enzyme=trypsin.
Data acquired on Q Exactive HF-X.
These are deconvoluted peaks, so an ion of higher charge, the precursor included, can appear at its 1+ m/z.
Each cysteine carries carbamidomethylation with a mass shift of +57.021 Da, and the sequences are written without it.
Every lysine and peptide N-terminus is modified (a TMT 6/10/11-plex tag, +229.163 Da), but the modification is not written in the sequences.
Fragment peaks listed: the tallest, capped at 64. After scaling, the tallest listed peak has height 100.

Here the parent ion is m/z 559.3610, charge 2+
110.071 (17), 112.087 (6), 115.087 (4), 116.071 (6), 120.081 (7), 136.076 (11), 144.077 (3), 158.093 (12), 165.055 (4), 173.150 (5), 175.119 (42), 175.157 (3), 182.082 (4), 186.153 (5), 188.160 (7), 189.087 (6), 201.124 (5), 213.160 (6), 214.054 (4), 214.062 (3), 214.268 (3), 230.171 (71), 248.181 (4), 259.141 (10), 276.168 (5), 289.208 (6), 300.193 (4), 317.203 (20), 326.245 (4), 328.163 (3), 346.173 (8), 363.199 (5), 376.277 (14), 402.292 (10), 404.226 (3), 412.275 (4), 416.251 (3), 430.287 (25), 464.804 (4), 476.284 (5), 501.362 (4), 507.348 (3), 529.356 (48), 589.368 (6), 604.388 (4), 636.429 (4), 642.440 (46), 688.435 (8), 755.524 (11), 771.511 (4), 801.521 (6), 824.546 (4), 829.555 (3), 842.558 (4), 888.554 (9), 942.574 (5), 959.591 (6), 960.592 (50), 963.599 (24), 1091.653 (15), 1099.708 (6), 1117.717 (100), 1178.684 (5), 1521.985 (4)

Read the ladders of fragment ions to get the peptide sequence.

Precursor m/z 559.3610 at 2+ works out to 1116.707 Da neutral mass.

y series, reading in from the C-terminus, initial value water plus a proton (19.018):
y1 175.119: +156.101 = R
y2 276.168: +101.049 = T
y3 363.199: +87.031 = S
y4 476.284: +113.085 = L/I
y5 589.368: +113.084 = L/I
y6 688.435: +99.067 = V
y7 801.521: +113.086 = L/I
The gap from the last y ion to the whole peptide (MH+) is 316.19, which corresponds to S with the terminal +229.16

Stepping through the b ions from the N-terminus, beginning from a proton (1.007):
b1 317.203: +316.196 = S with the terminal +229.16
b2 430.287: +113.084 = L/I
b3 529.356: +99.069 = V
b4 642.440: +113.084 = L/I
b5 755.524: +113.084 = L/I
b6 842.558: +87.034 = S
From the last b ion to the whole peptide (MH+ - H2O): 257.15 = perhaps R + T (order unknown)

The matching sequence is SIVLLSTR, which has a calculated mass of 1116.707 Da. The masses do not tell L from I, so that choice is not read from the ladders.

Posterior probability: 0.99
Peak annotations: y1 +R = 175.119; y2 +T = 276.168; y3 +S = 363.199; y4 +L = 476.284; y5 +L = 589.368; y6 +V = 688.435; y7 +I = 801.521; b1 +S = 317.203; b2 +I = 430.287; b3 +V = 529.356; b4 +L = 642.440; b5 +L = 755.524; b6 +S = 842.558; y1-NH3 = 158.093; y2-NH3 = 259.141; y3-NH3 = 346.173; b2-H2O = 412.275; b6-H2O = 824.546; a1 = 289.208; a2 = 402.292; a3 = 501.362; precursor = 1117.717; int. IVL = 326.245; Imm-R-NH3 = 112.087; cleaved tag = 230.171